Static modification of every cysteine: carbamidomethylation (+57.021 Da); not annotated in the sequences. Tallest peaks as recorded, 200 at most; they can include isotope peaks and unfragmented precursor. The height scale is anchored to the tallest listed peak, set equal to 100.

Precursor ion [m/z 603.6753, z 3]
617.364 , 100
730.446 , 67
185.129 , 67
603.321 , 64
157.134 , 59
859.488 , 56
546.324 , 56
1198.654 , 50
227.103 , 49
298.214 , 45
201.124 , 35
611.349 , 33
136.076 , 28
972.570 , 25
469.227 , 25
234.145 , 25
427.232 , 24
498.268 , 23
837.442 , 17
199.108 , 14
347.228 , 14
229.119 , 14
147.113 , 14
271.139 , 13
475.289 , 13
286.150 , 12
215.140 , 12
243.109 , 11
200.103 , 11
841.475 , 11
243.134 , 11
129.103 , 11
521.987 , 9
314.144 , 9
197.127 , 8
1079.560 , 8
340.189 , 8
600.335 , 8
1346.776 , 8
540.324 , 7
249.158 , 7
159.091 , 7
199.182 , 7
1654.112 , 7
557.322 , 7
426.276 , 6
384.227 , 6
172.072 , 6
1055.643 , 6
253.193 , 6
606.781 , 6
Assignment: ALIAGGGAPEIEIAAQLSK (confidence 0.99)
Share of listed intensity explained: 78%; Protein's organism: Verticillium dahliae; Residues whose order the peaks leave open: A1-L2, A4-G5, P9-E10
Ion assignments: 129.103 y1-H2O, 147.113 y1, 157.134 a2, 172.072 GGG internal, 185.129 b2, 199.108 PE-CO internal, 200.103 AQ internal, 201.124 LS internal, 215.140 EI-CO internal, 227.103 PE internal, 234.145 y2, 243.109 AGGG internal, 243.134 EI internal, 271.139 AAQ internal, 298.214 b3, 340.189 PEI internal, 347.228 y3, 384.227 IAAQ internal, 426.276 b5, 469.227 PEIE internal, 475.289 y4, 540.324 b7, 546.324 y5, 600.335 y6-NH3, 611.349 b8, 617.364 y6, 730.446 y7, 837.442 b10, 841.475 y8-H2O, 859.488 y8, 972.570 y9, 1079.560 b12, 1198.654 y11

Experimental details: Taxon: Verticillium dahliae JR2. Sample conditions: strain: JR2; material: mycelium; medium: potato dextrose medium; time: 72 h growth; extract: GFP-Trap affinity pull-down. Peptides were produced with trypsin as the protease. The data come from Q Exactive HF. The software merged each recognised isotope cluster into one peak at charge 1.